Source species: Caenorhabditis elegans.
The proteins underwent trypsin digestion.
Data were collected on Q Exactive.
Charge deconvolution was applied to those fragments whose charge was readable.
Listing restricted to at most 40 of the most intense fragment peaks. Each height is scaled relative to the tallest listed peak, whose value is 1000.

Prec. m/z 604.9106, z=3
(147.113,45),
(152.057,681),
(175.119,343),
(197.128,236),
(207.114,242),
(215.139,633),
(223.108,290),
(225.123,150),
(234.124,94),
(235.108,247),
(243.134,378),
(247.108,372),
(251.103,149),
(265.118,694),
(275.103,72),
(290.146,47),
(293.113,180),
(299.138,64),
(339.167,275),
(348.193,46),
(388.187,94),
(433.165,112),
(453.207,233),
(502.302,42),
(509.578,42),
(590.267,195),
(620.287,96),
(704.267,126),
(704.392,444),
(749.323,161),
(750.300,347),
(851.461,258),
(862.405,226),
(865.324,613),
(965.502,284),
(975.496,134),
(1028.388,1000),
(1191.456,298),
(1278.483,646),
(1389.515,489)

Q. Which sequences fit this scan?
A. EYLESYYDC(cam)HYDR (99%)

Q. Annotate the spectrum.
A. y1 (175.119), LE-28 internal (215.139), SY-28 internal (223.108), LE-18 internal (225.123), LE internal (243.134), SY internal (251.103), a2 (265.118), b2-18 (275.103), y2 (290.146), b2 (293.113), b3-18 (388.187), y6(2+) (433.165), y3 (453.207), y4 (590.267), y10(2+) (704.267), y5 (750.300), y6 (865.324), y7 (1028.388), y8 (1191.456), y9 (1278.483), y10-18 (1389.515)

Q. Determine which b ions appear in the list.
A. b2.

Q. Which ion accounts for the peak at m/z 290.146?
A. The peak at m/z 290.146 comes from y2, that is, the last 2 residues (DR), charge 1+.